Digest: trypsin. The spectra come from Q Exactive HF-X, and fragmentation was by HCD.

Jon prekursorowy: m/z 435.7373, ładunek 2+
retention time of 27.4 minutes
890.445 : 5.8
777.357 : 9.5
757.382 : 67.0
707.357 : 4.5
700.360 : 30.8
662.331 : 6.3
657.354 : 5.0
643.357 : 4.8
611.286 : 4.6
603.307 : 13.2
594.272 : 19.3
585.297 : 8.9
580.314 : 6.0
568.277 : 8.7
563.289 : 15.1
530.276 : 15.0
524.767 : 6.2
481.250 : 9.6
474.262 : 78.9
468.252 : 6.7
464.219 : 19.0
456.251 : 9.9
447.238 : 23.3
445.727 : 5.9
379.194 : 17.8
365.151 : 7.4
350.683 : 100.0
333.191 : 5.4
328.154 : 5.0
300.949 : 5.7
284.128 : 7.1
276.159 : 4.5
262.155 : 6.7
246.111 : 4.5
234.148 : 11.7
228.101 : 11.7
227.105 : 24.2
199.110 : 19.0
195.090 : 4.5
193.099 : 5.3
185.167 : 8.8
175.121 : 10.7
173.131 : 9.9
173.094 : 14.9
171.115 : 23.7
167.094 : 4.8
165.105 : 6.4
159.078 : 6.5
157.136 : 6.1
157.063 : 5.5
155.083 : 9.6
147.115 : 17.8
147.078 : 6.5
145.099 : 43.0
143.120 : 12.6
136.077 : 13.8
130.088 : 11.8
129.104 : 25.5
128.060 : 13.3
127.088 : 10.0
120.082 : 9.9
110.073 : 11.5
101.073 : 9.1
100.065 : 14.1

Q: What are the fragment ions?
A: 127.088 [internal GP-CO] | 129.104 [y1-H2O] | 130.088 [y1-NH3] | 143.120 [a2] | 147.115 [y1] | 155.083 [internal GP] | 171.115 [b2] | 199.110 [internal PT] | 227.105 [internal PE] | 276.159 [y2] | 284.128 [internal GPE] | 328.154 [internal EPT] | 350.683 [y6(2+)] | 379.194 [y7(2+)] | 456.251 [y4-H2O] | 474.262 [y4] | 585.297 [y5-H2O] | 603.307 [y5] | 700.360 [y6] | 757.382 [y7]

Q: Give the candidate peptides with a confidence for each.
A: LGPEPTEK (confidence 0.99)

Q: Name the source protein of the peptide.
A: Formamidopyrimidine-DNA glycosylase (mutM, A0AB35FYA2, Leuconostoc gelidum), residues 134 to 141 (not unique: other genes encoding it, 1).

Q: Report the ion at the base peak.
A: The peak at m/z 350.683 is the ion y6(2+), which here means the last 6 residues (PEPTEK), charge 2+.